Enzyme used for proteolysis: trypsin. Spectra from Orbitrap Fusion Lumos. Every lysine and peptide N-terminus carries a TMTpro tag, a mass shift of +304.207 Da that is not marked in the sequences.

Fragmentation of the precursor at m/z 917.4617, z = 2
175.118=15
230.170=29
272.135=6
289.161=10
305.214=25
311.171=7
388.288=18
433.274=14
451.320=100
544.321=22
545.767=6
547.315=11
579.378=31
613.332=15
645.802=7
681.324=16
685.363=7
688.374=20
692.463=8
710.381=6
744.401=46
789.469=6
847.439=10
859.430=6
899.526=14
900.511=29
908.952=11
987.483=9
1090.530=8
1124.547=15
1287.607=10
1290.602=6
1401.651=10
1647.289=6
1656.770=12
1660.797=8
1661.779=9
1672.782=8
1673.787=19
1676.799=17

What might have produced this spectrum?
1) QNYHQDAEAAINR - very strong, 99%

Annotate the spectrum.
y1	175.118
y2-NH3	272.135
y2	289.161
cleaved tag	305.214
b1	433.274
y5	544.321
b6++	545.767
b2	547.315
b8++	645.802
b9++	681.324
b3	710.381
y7	744.401
b4	847.439
y8	859.430
p-NH3++	908.952
y9	987.483
b6	1090.530
y10	1124.547
y11	1287.607
b8	1290.602
y12	1401.651